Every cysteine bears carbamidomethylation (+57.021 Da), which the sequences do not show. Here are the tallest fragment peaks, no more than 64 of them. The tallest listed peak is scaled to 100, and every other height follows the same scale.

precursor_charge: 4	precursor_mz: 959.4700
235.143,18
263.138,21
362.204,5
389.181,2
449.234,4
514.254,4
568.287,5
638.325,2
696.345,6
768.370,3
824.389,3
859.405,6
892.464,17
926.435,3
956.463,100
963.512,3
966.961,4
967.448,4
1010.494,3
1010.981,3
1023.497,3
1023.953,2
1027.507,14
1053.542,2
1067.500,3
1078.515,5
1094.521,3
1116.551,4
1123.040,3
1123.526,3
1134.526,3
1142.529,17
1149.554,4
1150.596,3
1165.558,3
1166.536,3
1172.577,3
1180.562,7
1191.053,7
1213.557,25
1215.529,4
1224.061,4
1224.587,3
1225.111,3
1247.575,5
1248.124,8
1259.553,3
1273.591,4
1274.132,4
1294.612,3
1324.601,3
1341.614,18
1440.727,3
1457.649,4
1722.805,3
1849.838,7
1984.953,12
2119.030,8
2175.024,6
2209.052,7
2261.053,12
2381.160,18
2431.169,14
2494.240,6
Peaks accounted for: a2 (235.14) | b2 (263.14) | b3 (362.20) | PYQ internal (389.18) | b4 (449.23) | y8(2+) (514.25) | y4 (568.29) | PQGNIQ internal (638.33) | y5 (696.35) | y6 (859.41) | y7-64 (892.46) | y7 (956.46) | y8 (1027.51) | y9 (1142.53) | y10-64 (1149.55) | b22(2+) (1191.05) | y10 (1213.56) | y11-17 (1324.60) | y11 (1341.61) | b18 (1984.95) | b22 (2381.16) | b23 (2494.24)
Assignment: VYVSPDAGDAHKLEVQQFPQGNIQADAPYQFM[+15.9949]VR
Probability correct: 90%
Alternatives: none found
Modifications: oxidation on M32
Formula: C171H256N46O53S
Share of listed intensity explained: 64%
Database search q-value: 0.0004
Stretches of unproven order: V1-Y2, P5-F18, P19-N22, F31-R34

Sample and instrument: The sample analysed here came from Drosophila melanogaster. Conditions of this sample: strain: S2 cells; material: nuclear extract; extract: immunoprecipitation eluate. The digest was prepared with trypsin. For these measurements the instrument was Orbitrap Fusion Lumos.